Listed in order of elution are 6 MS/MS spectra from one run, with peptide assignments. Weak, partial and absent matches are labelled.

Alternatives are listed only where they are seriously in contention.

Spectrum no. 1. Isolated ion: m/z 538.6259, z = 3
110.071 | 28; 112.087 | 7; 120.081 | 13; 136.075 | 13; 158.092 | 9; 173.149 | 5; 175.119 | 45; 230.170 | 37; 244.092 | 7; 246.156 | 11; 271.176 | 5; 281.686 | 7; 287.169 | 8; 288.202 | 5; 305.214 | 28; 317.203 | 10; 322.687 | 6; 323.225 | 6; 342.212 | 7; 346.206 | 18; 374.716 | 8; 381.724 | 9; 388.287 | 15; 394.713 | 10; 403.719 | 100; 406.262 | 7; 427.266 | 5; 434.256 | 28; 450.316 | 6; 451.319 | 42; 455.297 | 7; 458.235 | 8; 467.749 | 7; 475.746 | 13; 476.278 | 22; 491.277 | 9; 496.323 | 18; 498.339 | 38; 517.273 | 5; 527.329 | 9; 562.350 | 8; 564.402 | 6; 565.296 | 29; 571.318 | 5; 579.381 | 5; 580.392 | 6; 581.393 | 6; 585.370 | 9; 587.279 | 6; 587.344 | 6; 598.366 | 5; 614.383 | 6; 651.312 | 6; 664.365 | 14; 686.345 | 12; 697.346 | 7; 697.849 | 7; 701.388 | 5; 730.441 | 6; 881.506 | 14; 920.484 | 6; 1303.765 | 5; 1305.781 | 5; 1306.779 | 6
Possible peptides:
1. (+304.21)-GGGPAGAGGEAPAALR at M+1 80%
Measured neutral mass: 1612.856 Da (M+1 peak)
Matched peaks: 112.087: R-NH3 immonium, 158.092: y1-NH3, 175.119: y1, 271.176: y2-NH3, 288.202: y2, 305.214: cleaved tag, 342.212: y3-NH3, 476.278: b3, 527.329: y5, 598.366: y6, 701.388: b6

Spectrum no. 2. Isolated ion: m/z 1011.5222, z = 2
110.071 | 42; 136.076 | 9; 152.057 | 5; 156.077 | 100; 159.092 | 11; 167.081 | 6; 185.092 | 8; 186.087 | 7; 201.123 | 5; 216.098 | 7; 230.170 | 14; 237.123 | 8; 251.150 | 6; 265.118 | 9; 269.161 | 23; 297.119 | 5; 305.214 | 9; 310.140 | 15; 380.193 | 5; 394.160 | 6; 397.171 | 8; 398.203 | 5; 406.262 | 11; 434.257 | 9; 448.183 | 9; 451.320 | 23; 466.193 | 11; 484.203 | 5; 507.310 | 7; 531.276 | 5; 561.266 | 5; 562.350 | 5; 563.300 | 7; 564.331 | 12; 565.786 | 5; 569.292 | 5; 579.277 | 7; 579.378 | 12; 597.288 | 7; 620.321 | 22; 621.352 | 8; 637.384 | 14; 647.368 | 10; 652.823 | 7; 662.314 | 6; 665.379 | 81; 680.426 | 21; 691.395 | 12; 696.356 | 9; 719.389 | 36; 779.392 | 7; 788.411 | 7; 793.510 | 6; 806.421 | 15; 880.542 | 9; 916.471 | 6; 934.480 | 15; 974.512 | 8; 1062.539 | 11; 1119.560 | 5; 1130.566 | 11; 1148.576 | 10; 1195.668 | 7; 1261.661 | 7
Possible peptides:
1. (+304.21)-TTGTPPDSSLVTYELH 99%
PTMs: a TMTpro tag on the N-terminus
Measured neutral mass: 2021.030 Da
Matched peaks: 110.071: H immonium, 136.076: Y immonium, 156.077: y1, 201.123: int(SL), 237.123: int(TY-CO), 251.150: y2-H2O, 265.118: int(TY), 269.161: y2, 305.214: cleaved tag, 310.140: int(PPD), 380.193: y3-H2O, 394.160: int(TYE), 397.171: int(PPDS), 398.203: y3, 406.262: b1, 484.203: int(PPDSS), 507.310: b2, 561.266: y4, 564.331: b3, 597.288: int(PPDSSL), 637.384: a4, 647.368: b4-H2O, 662.314: y5, 665.379: b4, 974.512: b7, 1130.566: b9-H2O, 1148.576: b9, 1261.661: b10

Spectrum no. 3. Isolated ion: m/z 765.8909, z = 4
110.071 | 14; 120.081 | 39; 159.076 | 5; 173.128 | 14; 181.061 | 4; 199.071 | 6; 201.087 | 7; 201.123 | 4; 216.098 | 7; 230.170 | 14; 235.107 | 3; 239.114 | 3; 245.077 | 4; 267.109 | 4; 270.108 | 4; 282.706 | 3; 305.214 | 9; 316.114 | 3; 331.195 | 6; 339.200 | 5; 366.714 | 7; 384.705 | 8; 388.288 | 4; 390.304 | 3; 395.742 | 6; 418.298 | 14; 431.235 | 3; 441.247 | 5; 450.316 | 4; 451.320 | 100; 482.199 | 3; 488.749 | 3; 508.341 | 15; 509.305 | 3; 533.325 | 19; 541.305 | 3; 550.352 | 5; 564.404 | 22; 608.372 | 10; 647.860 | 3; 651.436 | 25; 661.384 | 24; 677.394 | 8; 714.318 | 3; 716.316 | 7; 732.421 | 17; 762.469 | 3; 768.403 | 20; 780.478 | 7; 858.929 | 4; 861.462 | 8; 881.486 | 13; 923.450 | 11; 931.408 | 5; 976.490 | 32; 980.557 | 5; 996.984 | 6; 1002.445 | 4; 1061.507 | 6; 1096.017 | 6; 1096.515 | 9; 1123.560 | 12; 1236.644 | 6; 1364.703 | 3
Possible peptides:
1. (+304.21)-IDQAEDFLQNTHEFESAESLK(+304.21) at M+1 99%
PTMs: a TMTpro tag on the N-terminus and a TMTpro tag on K21
Measured neutral mass: 3059.534 Da (M+1 peak)
Matched peaks: 110.071: H immonium, 120.081: F immonium, 159.076: int(SA), 173.128: int(SL-CO), 201.087: int(AE), 201.123: int(SL), 216.098: int(NT), 239.114: int(TH), 245.077: int(ED), 267.109: int(HE), 282.706: y2^2+, 305.214: cleaved tag, 316.114: int(AED), 390.304: a1, 418.298: b1, 451.320: y1, 482.199: int(NTHE), 533.325: b2, 564.404: y2, 651.436: y3, 661.384: b3, 732.421: b4, 762.469: y4-H2O, 780.478: y4, 858.929: b12^2+, 861.462: b5, 923.450: b13^2+, 976.490: b6, 996.984: b14^2+, 1061.507: b15^2+, 1096.017: b16-H2O^2+, 1096.515: b16-NH3^2+, 1123.560: b7, 1236.644: b8, 1364.703: b9

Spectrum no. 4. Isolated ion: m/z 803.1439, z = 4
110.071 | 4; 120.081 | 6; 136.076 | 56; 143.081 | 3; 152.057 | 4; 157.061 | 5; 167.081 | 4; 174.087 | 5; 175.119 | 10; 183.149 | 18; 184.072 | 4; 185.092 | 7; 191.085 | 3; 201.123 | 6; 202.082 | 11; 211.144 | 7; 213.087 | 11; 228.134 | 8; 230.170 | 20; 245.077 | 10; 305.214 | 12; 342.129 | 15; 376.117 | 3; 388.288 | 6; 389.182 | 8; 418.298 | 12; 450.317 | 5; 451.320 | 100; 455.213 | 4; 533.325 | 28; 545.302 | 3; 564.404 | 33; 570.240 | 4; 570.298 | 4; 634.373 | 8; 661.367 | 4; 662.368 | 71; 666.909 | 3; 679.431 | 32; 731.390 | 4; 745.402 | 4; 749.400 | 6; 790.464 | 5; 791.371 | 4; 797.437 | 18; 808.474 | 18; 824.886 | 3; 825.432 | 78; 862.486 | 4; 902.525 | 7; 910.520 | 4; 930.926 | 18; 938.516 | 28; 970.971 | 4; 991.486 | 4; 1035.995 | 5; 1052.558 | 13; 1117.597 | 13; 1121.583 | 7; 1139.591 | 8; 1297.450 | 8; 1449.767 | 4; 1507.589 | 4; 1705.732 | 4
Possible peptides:
1. (+304.21)-LDEYLNSPLPDEIDENSMEDIK(+304.21), carrying a sodium ion in place of a proton (+21.982 Da) at an undetermined site 90%
Measured neutral mass: 3208.546 Da
Matched peaks: 136.076: Y immonium, 167.081: int(SP-H2O), 174.087: int(NS-CO), 183.149: int(PL-CO), 184.072: int(NS-H2O), 185.092: int(SP), 202.082: int(NS), 211.144: int(PL), 228.134: int(LN), 245.077: int(DE), 305.214: cleaved tag, 376.117: int(MED), 418.298: b1, 451.320: y1, 533.325: b2, 564.404: y2, 634.373: a3, 662.368: b3, 679.431: y3, 790.464: y4-H2O, 797.437: a4, 808.474: y4, 825.432: b4, 910.520: a5, 930.926: y13^2+, 938.516: b5, 1035.995: y15^2+, 1052.558: b6, 1121.583: b7-H2O, 1139.591: b7

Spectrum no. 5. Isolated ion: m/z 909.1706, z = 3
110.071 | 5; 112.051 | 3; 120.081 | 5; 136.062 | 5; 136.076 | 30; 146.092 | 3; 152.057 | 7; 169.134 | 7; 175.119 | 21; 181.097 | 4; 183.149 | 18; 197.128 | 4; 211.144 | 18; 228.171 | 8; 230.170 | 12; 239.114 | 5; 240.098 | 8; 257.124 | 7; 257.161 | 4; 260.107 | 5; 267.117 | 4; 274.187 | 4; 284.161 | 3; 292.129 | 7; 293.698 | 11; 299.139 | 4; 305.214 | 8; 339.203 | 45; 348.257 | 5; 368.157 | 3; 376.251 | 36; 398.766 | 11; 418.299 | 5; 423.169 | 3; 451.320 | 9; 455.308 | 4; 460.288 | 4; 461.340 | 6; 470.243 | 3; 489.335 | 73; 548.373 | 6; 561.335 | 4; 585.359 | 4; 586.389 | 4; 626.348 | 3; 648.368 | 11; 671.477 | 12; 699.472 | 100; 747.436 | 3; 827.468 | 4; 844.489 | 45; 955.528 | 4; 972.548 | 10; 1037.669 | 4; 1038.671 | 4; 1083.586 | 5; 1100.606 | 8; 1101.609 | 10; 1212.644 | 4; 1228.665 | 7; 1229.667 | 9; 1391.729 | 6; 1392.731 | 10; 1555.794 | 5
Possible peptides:
1. (+304.21)-AIPLPIQMYYQQQPVSTSVVR at M+3 99%
PTMs: a TMTpro tag on the N-terminus
Measured neutral mass: 2724.490 Da (M+3 peak)
Matched peaks: 136.076: Y immonium, 169.134: int(PV-CO), 175.119: y1, 183.149: int(IP-CO), 197.128: int(PV), 211.144: int(IP), 257.124: int(QQ), 257.161: y2-NH3, 260.107: int(QM), 274.187: y2, 284.161: int(PVS), 292.129: int(YQ), 305.214: cleaved tag, 339.203: int(PIQ), 348.257: a1, 376.251: b1, 423.169: int(QMY), 460.288: y4, 461.340: a2, 470.243: int(PIQM), 489.335: b2, 561.335: y5, 586.389: b3, 648.368: y6, 671.477: a4, 699.472: b4, 747.436: y7, 827.468: y8-NH3, 844.489: y8, 955.528: y9-NH3, 972.548: y9, 1037.669: b7, 1038.671: b7 isotope, 1083.586: y10-NH3, 1100.606: y10, 1101.609: y10 isotope, 1228.665: y11, 1229.667: y11 isotope, 1391.729: y12, 1392.731: y12 isotope

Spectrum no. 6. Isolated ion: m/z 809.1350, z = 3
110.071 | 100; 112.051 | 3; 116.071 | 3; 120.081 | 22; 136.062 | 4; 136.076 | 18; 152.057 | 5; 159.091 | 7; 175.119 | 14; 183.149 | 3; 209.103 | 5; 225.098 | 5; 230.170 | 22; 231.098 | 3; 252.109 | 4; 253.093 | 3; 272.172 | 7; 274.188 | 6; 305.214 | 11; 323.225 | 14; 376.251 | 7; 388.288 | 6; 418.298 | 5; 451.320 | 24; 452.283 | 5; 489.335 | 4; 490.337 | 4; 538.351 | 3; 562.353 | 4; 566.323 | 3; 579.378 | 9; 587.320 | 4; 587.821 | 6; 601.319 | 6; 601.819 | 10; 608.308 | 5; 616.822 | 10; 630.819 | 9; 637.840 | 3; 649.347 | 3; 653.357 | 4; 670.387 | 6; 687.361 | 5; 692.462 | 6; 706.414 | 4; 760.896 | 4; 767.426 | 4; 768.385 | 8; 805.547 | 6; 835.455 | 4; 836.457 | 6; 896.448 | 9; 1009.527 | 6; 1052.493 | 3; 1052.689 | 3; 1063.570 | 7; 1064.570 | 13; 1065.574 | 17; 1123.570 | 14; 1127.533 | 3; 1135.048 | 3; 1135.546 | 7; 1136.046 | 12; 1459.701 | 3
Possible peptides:
1. (+304.21)-FNSDQLNHLFVLIQK(+304.21) at M+1 99%
PTMs: a TMTpro tag on the N-terminus and a TMTpro tag on K15
Measured neutral mass: 2424.383 Da (M+1 peak)
Matched peaks: 110.071: H immonium, 120.081: F immonium, 252.109: int(NH), 305.214: cleaved tag, 451.320: y1, 452.283: b1, 562.353: y2-NH3, 566.323: b2, 579.378: y2, 630.819: b8^2+, 653.357: b3, 687.361: b9^2+, 692.462: y3, 760.896: b10^2+, 768.385: b4, 805.547: y4, 896.448: b5, 1009.527: b6, 1123.570: b7

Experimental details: The material is from Homo sapiens. Peptides were generated by digestion with trypsin. The fragmentation method was HCD, and the measurements were made on Orbitrap Exploris 480.